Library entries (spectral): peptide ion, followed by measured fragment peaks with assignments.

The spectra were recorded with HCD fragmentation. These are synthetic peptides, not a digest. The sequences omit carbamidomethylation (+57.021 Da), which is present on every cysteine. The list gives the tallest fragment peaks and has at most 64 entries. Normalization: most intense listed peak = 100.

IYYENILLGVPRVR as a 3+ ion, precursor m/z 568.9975
136.076 | 26% Imm-Y
175.119 | 3% y1
200.140 | 1% int(NI-CO)
228.134 | 1% int(NI)
249.160 | 30% a2
265.118 | 2% int(YE-CO)
277.154 | 9% b2
293.113 | 3% int(YE)
299.138 | 3% int(YY-CO)
327.133 | 1% int(YY)
342.219 | 1% y6 2+
357.177 | 1% int(ENI)
398.761 | 2% y7 2+
407.156 | 4% int(YEN)
455.303 | 5% y8 2+
492.246 | 1%
510.315 | 2% y4-NH3
511.845 | 4% y9 2+
520.239 | 2% int(YENI)
527.341 | 4% y4
560.353 | 1% y10-NH3 2+
624.381 | 2% y11-H2O 2+
633.389 | 24% y11 2+
638.872 | 1%
666.403 | 4% y6-NH3
683.429 | 6% y6
697.408 | 1%
706.410 | 2% y12-NH3 2+
714.919 | 100% y12 2+
779.490 | 3% y7-NH3
787.942 | 1% y13-NH3 2+
796.449 | 38% y13 2+
892.578 | 2% y8-NH3
909.600 | 3% y8
Estimated probability: 99%

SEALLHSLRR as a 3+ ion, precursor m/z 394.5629
110.072 | 1% Imm-H
126.055 | 4%
144.066 | 1%
154.050 | 6%
157.134 | 2% int(AL-CO)
171.077 | 6%
175.119 | 6% y1
185.129 | 2% int(AL)
189.087 | 27% a2
217.082 | 18% b2
266.172 | 1% y4 2+
288.119 | 4% b3
322.538 | 1% y8 3+
326.189 | 3% y5-NH3 2+
334.701 | 8% y5 2+
359.549 | 5%
372.883 | 1%
376.553 | 1%
376.887 | 1%
382.731 | 2% y6-NH3 2+
388.561 | 1% p-H2O 3+
391.243 | 15% y6 2+
439.274 | 1% y7-NH3 2+
447.786 | 19% y7 2+
474.299 | 3% y8-H2O 2+
474.793 | 8% y8-NH3 2+
483.304 | 100% y8 2+
514.310 | 2% y4-NH3
531.338 | 2% y4
538.821 | 5% y9-H2O 2+
547.826 | 11% y9 2+
651.368 | 1% y5-NH3
791.490 | 1%
Estimated probability: 99%

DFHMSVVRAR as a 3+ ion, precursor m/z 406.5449
110.071 | 40% Imm-H
112.087 | 2% Imm-R-NH3
120.081 | 14% Imm-F
129.102 | 3%
138.066 | 2%
159.113 | 2%
166.061 | 2%
173.128 | 2%
175.087 | 5%
175.119 | 7% y1
190.086 | 2%
191.085 | 2% int(MS-CO)
193.108 | 10%
217.097 | 3%
219.081 | 2% int(MS)
235.108 | 36% a2
241.112 | 3% int(HM-CO)
246.156 | 3% y2
257.139 | 2% int(FH-CO)
267.124 | 2%
268.107 | 2%
269.107 | 9% int(HM)
285.134 | 5% int(FH)
300.136 | 2%
300.701 | 2% y5 2+
319.180 | 72% y8 3+
322.508 | 3%
344.217 | 23% y6 2+
354.156 | 2%
356.524 | 3%
368.202 | 8% y9 3+
371.531 | 5%
380.203 | 2%
380.865 | 2%
382.151 | 6% b3-H2O
385.231 | 6% y3-NH3
400.162 | 7% b3
400.217 | 2%
400.540 | 2% p-H2O 3+
400.731 | 4% y7-H2O 2+
401.225 | 3% y7-NH3 2+
409.737 | 100% y7 2+
414.730 | 3%
455.204 | 2% int(HMSV)
460.747 | 2%
463.272 | 2%
469.262 | 2% y8-H2O 2+
469.754 | 7% y8-NH3 2+
478.266 | 46% y8 2+
483.260 | 2%
484.300 | 10% y4-NH3
501.325 | 2% y4
531.327 | 3%
551.800 | 2% y9 2+
556.794 | 3%
577.334 | 1%
583.368 | 4% y5-NH3
627.399 | 2%
645.409 | 2%
662.367 | 4%
670.400 | 12% y6-NH3
687.426 | 8% y6
801.440 | 4% y7-NH3
818.466 | 4% y7
Estimated probability: 99%

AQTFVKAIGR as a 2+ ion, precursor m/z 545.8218
120.081 | 10% Imm-F
129.102 | 41%
130.086 | 8%
147.113 | 14%
155.118 | 7%
166.050 | 9%
166.086 | 40%
172.108 | 5% a2
175.119 | 16% y1
183.076 | 32% b2-NH3
183.113 | 10%
200.103 | 61% b2
212.139 | 5%
215.114 | 4% y2-NH3
219.149 | 6%
221.128 | 16% int(TF-CO)
228.134 | 4%
228.171 | 7% int(VK)
230.084 | 5%
232.140 | 13% y2
247.111 | 6%
249.123 | 18% int(TF)
257.124 | 4%
260.197 | 10%
266.113 | 5%
272.682 | 7% y5 2+
283.140 | 22% b3-H2O
284.120 | 7%
301.150 | 23% b3
322.216 | 6% y6 2+
328.189 | 5%
341.218 | 6%
345.224 | 14% y3
348.192 | 6% int(TFV)
370.244 | 8% int(KAIG)
371.229 | 8%
388.255 | 9%
395.751 | 10% y7 2+
402.215 | 6%
416.261 | 57% y4
430.207 | 8% b4-H2O
437.268 | 7% y8-H2O 2+
446.274 | 25% y8 2+
463.786 | 6%
487.329 | 6%
492.297 | 5%
492.786 | 7%
495.785 | 9%
501.299 | 11% y9-H2O 2+
501.793 | 17% y9-NH3 2+
510.300 | 5% y9 2+
513.321 | 7%
527.333 | 6% y5-NH3
528.302 | 7%
536.817 | 6% p-H2O 2+
600.407 | 8%
643.425 | 68% y6
697.426 | 5%
715.437 | 19%
790.493 | 62% y7
843.528 | 20%
847.518 | 6%
874.525 | 6%
891.541 | 100% y8
Estimated probability: 99%

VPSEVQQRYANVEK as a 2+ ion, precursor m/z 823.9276
129.102 | 12% y1-H2O
130.086 | 10% y1-NH3
147.113 | 18% y1
169.133 | 14% a2
185.092 | 6% int(PS)
197.128 | 9% b2
233.128 | 6%
240.133 | 6%
258.145 | 19% y2-H2O
276.155 | 21% y2
296.123 | 7% int(PSE-H2O)
314.134 | 11% int(PSE)
375.221 | 10% y3
385.207 | 7% a4
413.202 | 20% b4
484.279 | 5% a5
489.269 | 9% y4
512.272 | 6% b5
530.263 | 6%
560.301 | 5% y5
578.774 | 5%
579.803 | 4% b10 2+
587.286 | 26%
622.824 | 9%
628.310 | 5% b11-NH3 2+
636.819 | 32% b11 2+
672.359 | 7%
686.353 | 8% b12 2+
701.342 | 13%
701.834 | 7%
723.363 | 5% y6
725.863 | 8% y12 2+
750.873 | 11% b13 2+
765.388 | 8% y13-H2O 2+
765.885 | 19% y13-NH3 2+
766.376 | 8%
774.393 | 100% y13 2+
814.926 | 11% p-H2O 2+
815.417 | 22% p-NH3 2+
879.468 | 8% y7
924.495 | 5% b8
989.492 | 6%
1007.519 | 10% y8
1059.529 | 5%
1088.547 | 4%
1118.555 | 8% y9-NH3
1135.585 | 23% y9
1158.589 | 10% b10
1173.559 | 6%
1234.651 | 13% y10
1244.643 | 4% a11
1256.570 | 6%
1272.639 | 19% b11
1273.624 | 7%
1322.626 | 4%
1343.706 | 13% a12
1363.678 | 7% y11
1371.702 | 12% b12
1401.677 | 5%
1433.700 | 5% y12-NH3
1450.723 | 24% y12
1472.738 | 5% a13
1500.746 | 13% b13
1547.809 | 9%
Estimated probability: 99%